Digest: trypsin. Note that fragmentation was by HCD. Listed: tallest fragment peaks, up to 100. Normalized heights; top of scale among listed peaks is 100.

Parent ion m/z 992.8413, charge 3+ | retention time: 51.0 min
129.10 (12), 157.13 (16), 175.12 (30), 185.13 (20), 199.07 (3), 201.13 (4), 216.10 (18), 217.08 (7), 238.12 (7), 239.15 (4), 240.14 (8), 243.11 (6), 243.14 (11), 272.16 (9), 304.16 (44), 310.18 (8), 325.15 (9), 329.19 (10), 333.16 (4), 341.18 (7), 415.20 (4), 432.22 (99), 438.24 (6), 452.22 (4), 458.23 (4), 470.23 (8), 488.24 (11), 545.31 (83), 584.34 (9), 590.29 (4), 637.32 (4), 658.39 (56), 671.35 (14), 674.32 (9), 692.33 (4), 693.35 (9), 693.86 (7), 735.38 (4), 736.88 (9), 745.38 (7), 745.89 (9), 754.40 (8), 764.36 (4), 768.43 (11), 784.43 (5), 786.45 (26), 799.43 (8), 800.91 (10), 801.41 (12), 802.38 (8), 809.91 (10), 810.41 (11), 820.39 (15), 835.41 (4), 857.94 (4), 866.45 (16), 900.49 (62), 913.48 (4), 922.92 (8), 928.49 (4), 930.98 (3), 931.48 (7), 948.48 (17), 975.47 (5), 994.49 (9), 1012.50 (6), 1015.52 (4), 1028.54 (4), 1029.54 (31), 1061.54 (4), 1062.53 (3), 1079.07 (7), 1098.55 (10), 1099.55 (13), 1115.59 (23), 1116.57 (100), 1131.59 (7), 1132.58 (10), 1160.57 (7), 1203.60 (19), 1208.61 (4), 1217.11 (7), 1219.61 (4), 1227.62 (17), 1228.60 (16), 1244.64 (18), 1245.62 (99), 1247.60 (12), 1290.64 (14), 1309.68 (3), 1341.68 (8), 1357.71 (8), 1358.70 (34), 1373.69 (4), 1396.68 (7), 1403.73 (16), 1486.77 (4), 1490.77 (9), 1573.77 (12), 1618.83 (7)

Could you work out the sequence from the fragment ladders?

Charge 3+ and m/z 992.8413 put the neutral mass of the precursor at 2975.502 Da.

y series, reading in from the C-terminus, initial value water plus a proton (19.018):
y1 175.12: +156.10 = R
y2 304.16: +129.04 = E
y3 432.22: +128.06 = Q
y4 545.31: +113.09 = L/I
y5 658.39: +113.08 = L/I
y6 786.45: +128.06 = Q
y7 900.49: +114.04 = N
y8 1029.54: +129.05 = possibly E
y9 1116.57: +87.03 = S
y10 1245.62: +129.05 = E
y11 1358.70: +113.08 = L/I
y12 1486.77: +128.07 = Q
Intact peptide (MH+) less the final y ion: 1489.74 = a stretch of undetermined residues

b ladder, starting at 1.007 for a proton, read from the N-terminus:
b2 185.13: +184.12 = a gap (could be A + L/I, in either order)
b3 272.16: +87.03 = S
b5 488.24: +216.08 = a gap (could be D + T, or E + S, in either order)
b7 692.33: +204.09 = a gap (could be F + G, in either order)
b8 820.39: +128.06 = Q
b9 948.48: +128.09 = K
b11 1132.58: +184.10 = a gap (could be P + S, in either order)
b12 1203.60: +71.02 = A
b13 1290.64: +87.04 = S
b14 1403.73: +113.09 = L/I
b15 1490.77: +87.04 = S
b16 1618.83: +128.06 = Q

So far the sequence reads <184.12>S<216.08><204.09>QK<184.10>ASLSQLES<129.05>NQLLQER, with masses in place of the unread parts. Leu and Ile weigh the same, so both are written L.

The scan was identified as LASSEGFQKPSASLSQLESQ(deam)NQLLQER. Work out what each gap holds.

LA weighs 184.121, for the gap of 184.12.
SE weighs 216.075, for the gap of 216.08.
GF weighs 204.090, for the gap of 204.09.
PS weighs 184.085, for the gap of 184.10.
Q(deam) weighs 129.043, for the gap of 129.05.
Its calculated mass is 2975.484 Da, and the precursor gives 2975.502.

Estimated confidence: 95%
Ions assigned:
- 157.13: a2
- 175.12: y1
- 185.13: b2
- 199.07: SE-H2O internal
- 201.13: SL internal
- 216.10: SQ internal
- 217.08: SE internal
- 243.11: NQ internal
- 243.14: LE internal
- 272.16: b3
- 304.16: y2
- 329.19: LSQ internal
- 333.16: GFQ internal
- 341.18: b4-H2O
- 415.20: y3-NH3
- 432.22: y3
- 458.23: SQLE internal
- 470.23: b5-H2O
- 488.24: b5
- 545.31: y4
- 637.32: b13-NH3²⁺
- 658.39: y5
- 671.35: y11-NH3²⁺
- 674.32: b7-H2O
- 692.33: b7
- 693.35: b14-H2O²⁺
- 693.86: b14-NH3²⁺
- 735.38: y12-NH3²⁺
- 736.88: b15-H2O²⁺
- 745.89: b15²⁺
- 768.43: y6-H2O
- 786.45: y6
- 800.91: b16-H2O²⁺
- 801.41: b16-NH3²⁺
- 802.38: b8-H2O
- 809.91: b16²⁺
- 810.41: b16²⁺ 13C
- 820.39: b8
- 835.41: y14-NH3²⁺
- 857.94: b17-NH3²⁺
- 866.45: b17²⁺
- 900.49: y7
- 930.98: b18²⁺
- 931.48: b9-NH3
- 948.48: b9
- 1012.50: y8-NH3
- 1029.54: y8
- 1079.07: y19²⁺
- 1098.55: y9-H2O
- 1099.55: y9-NH3
- 1116.57: y9
- 1132.58: b11
- 1203.60: b12
- 1227.62: y10-H2O
- 1228.60: y10-NH3
- 1245.62: y10
- 1290.64: b13
- 1309.68: y23²⁺
- 1341.68: y11-NH3
- 1358.70: y11
- 1396.68: y25²⁺
- 1403.73: b14
- 1486.77: y12
- 1490.77: b15
- 1573.77: y13
- 1618.83: b16